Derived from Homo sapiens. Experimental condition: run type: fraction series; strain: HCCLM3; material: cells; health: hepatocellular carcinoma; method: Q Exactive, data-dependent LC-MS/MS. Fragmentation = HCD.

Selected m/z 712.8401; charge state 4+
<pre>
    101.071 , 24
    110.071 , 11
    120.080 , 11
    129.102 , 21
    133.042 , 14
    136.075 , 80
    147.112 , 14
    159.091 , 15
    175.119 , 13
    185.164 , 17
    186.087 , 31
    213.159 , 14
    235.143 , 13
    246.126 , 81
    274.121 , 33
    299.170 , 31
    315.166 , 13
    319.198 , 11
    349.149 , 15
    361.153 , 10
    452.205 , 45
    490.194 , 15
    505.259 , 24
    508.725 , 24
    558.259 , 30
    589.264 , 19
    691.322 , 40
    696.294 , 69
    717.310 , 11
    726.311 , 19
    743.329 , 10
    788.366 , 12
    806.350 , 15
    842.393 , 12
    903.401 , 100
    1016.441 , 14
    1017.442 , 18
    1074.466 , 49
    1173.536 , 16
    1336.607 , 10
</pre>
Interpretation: C[+57.0215]ISEVQANNVVLGQYVGNPDGEGEATK (confidence 0.99)
PTMs: carbamidomethylation on C1
Chemical formula: C119H190N34O45S
Matched intensity: 75%
Backbone bonds with an ion: 16 of 26
Protein match: Glucose-6-phosphate 1-dehydrogenase (G6PD, P11413)
Protein's organism: Homo sapiens
Neutral mass: 2847.331 Da
Order not shown by the fragments: C1-I2, Q6-A7, V10-Q14, G21-E22, G23-E24, A25-T26
Fragment annotation:
m/z 903.401: y9
m/z 246.126: a2
m/z 136.075: imm Y
m/z 1074.466: y11
m/z 452.205: y9^2+
m/z 691.322: y7
m/z 274.121: b2
m/z 299.170: VQA internal
m/z 186.087: AN internal
m/z 505.259: y5
m/z 101.071: imm Q
m/z 129.102: y1-18
m/z 589.264: b5
m/z 1017.442: y10
m/z 185.164: VL-28 internal
m/z 1173.536: y12
m/z 349.149: GQY internal
m/z 806.350: y8
m/z 490.194: b4
m/z 147.112: y1
m/z 213.159: VL internal
m/z 1016.441: b9
m/z 133.042: a1
m/z 788.366: b7
m/z 319.198: y3
m/z 361.153: b3
m/z 1336.607: y13